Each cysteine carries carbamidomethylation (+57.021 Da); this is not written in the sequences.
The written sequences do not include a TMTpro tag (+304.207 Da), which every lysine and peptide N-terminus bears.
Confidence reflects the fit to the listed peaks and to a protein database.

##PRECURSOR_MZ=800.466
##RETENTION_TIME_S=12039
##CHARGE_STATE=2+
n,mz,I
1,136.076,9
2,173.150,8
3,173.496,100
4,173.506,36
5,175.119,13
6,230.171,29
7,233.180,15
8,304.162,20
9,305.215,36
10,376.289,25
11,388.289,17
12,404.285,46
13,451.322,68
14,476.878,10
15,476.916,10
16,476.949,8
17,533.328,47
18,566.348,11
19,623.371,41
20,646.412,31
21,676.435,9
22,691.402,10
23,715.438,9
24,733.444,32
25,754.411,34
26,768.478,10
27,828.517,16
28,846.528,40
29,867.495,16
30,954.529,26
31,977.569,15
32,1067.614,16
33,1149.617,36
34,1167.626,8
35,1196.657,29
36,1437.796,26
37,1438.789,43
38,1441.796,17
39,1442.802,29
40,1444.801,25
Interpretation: VELSLMGDK
Confidence: high
Mods: only the fixed ones
Molecular formula: C58[13C]14H124N12[15N]4O21S
Monoisotopic mass: 1598.9199 Da
Intensity explained: 56%
Source protein: A-kinase anchor protein 1, mitochondrial (Akap1, O08715)
Protein's organism: Mus musculus
Stretches of unproven order: none
Ion assignments:
y1: 451.322
b2: 533.328
b1: 404.285
y3: 623.371
b5: 846.528
intact tag: 305.215
b8: 1149.617
y4: 754.411
b4: 733.444
b3: 646.412
y8: 1196.657
y6: 954.529
a1: 376.289
b5-H2O: 828.517
y5: 867.495
y7: 1067.614
b6: 977.569
y2: 566.348
b4-H2O: 715.438

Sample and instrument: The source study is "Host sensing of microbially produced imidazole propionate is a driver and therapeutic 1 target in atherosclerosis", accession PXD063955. Source organism: Mus musculus. Digested with trypsin. The instrument in this experiment was Orbitrap Fusion; ions were fragmented by HCD.